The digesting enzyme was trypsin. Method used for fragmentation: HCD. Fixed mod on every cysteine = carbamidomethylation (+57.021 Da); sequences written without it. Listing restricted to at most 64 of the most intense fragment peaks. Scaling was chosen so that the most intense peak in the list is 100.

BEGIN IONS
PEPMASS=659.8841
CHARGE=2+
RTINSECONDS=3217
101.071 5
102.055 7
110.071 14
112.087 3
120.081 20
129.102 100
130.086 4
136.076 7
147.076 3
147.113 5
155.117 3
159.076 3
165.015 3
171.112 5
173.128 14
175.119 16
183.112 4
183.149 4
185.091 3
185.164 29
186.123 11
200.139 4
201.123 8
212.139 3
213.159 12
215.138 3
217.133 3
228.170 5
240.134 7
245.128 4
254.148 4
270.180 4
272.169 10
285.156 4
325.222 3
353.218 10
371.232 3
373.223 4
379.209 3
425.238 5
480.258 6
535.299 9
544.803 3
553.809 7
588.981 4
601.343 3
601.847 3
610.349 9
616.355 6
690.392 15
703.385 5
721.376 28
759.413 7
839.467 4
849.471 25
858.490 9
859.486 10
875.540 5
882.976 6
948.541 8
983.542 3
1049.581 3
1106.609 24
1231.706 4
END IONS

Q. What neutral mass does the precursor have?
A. The neutral mass is 1317.754 Da, from (m/z − 1.00728) × 2.

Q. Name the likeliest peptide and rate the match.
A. VLGTVKWFNVR
Match probability: 99%

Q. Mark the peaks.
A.
- 185.164: a2
- 721.376: y5
- 849.471: y6
- 1106.609: y9
- 120.081: immonium F
- 175.119: y1
- 213.159: b2
- 353.218: b4-H2O
- 535.299: y4
- 610.349: y10++
- 948.541: y7
- 553.809: y9++
- 425.238: y6++
- 270.180: b3
- 371.232: b4
- 601.847: y10-H2O++ isotope
- 1049.581: y8
- 544.803: y9-H2O++
- 112.087: immonium R-NH3
- 601.343: y10-H2O++

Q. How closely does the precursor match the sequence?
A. Since the calculated m/z is 659.8851, the error works out to -1.6 ppm.

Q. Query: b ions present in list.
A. b2, b3 and b4.

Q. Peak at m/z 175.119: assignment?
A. The m/z 175.119 peak is y1, meaning the last residue (R), charge 1+.